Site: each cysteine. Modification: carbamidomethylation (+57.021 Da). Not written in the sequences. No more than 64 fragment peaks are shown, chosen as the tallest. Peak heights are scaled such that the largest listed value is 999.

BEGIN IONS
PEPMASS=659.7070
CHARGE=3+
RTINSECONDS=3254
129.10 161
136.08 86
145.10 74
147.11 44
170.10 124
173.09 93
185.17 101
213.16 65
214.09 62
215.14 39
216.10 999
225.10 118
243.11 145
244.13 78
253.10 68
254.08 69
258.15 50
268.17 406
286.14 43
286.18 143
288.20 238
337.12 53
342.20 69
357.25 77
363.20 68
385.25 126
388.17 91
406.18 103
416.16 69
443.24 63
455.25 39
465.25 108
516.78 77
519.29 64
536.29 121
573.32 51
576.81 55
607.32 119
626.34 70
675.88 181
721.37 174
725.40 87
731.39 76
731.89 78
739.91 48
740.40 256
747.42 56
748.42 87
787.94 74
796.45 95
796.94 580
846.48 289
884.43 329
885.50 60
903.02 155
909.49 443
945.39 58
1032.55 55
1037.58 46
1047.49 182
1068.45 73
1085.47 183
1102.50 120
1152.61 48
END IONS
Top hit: ATLVLQ(deam)VVDKPSPPQDLR
ID confidence: 99%
Not ruled out: none
PTMs: deamidation on Q6; Chemical formula: C88H149N23O28; Intensity explained: 48%; Cleavages seen: 11 of 17; Protein match: Myosin-binding protein C, cardiac-type (MYBPC3, Q14896); Protein positions: 1056-1073; Organism: Homo sapiens; Order taken from the database: A1-T2, P11-S12, P13-D16, L17-R18
Identified fragments: 145.10 [a2], 173.09 [b2], 185.17 [internal LV-CO], 213.16 [internal LV], 215.14 [internal TL], 244.13 [internal DK], 268.17 [b3-H2O], 286.18 [b3], 288.20 [y2], 342.20 [internal VLQ(deam)], 357.25 [a4], 363.20 [y6(2+)], 385.25 [b4], 455.25 [y8(2+)], 519.29 [y9(2+)], 576.81 [y10(2+)], 626.34 [y11(2+)], 675.88 [y12(2+)], 725.40 [y6], 731.39 [y13-H2O(2+)], 731.89 [y13-H2O(2+)+i], 740.40 [y13(2+)], 796.94 [y14(2+)], 846.48 [y15(2+)], 903.02 [y16(2+)], 909.49 [y8], 1037.58 [y9], 1152.61 [y10]

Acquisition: Species sampled: Homo sapiens. The sample was digested using trypsin. Fragmentation method: HCD.